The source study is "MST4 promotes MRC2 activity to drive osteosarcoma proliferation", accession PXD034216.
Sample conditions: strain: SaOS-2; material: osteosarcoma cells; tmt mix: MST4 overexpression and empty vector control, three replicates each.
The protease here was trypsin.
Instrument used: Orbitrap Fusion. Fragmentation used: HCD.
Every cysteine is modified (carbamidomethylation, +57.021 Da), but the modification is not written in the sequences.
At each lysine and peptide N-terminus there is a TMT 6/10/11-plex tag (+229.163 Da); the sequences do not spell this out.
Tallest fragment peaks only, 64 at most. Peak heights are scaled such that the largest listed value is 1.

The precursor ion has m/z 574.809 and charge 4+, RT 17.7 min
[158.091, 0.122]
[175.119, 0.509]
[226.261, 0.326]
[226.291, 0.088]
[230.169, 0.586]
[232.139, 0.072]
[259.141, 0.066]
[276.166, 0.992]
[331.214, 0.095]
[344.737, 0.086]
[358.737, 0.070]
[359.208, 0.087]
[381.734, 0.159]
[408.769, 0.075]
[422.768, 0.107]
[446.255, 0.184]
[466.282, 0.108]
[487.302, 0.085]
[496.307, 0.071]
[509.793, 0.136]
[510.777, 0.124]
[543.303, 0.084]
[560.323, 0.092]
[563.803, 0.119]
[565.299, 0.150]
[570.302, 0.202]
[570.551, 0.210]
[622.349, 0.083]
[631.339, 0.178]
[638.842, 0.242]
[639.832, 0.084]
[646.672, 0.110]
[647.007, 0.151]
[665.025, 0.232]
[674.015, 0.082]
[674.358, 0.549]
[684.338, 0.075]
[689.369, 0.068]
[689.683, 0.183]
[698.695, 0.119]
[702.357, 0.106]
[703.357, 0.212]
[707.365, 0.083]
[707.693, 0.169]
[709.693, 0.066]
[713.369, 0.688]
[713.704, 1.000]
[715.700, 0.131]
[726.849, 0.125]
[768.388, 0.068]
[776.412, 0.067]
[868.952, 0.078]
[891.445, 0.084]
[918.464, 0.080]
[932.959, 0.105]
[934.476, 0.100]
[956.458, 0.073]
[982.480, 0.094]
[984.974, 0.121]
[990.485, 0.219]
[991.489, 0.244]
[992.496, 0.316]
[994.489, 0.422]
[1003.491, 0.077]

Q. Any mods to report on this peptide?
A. No modifications to list.

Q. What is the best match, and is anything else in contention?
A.
* EKQSSEEEEKETR (99%)

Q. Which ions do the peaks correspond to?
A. 175.119: y1 | 276.166: y2 | 381.734: y4++ | 446.255: y5++ | 510.777: y6++ | 639.832: y8++ | 726.849: y10++ | 646.672: y12+++ | 359.208: b1 | 358.737: b2++ | 422.768: b3++ | 466.282: b4++ | 509.793: b5++ | 638.842: b7++ | 703.357: b8++ | 631.339: b10+++ | 674.358: b11+++ | 158.091: y1-NH3 | 259.141: y2-NH3 | 331.214: a1 | 570.302: precursor-H2O++++ | 570.551: precursor-NH3++++ | 230.169: whole tag | 647.007: y12+++ isotope

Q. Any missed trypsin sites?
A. 2 missed, following K2 and K10.

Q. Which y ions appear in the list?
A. y1, y2, y4, y5, y6, y8, y10 and y12.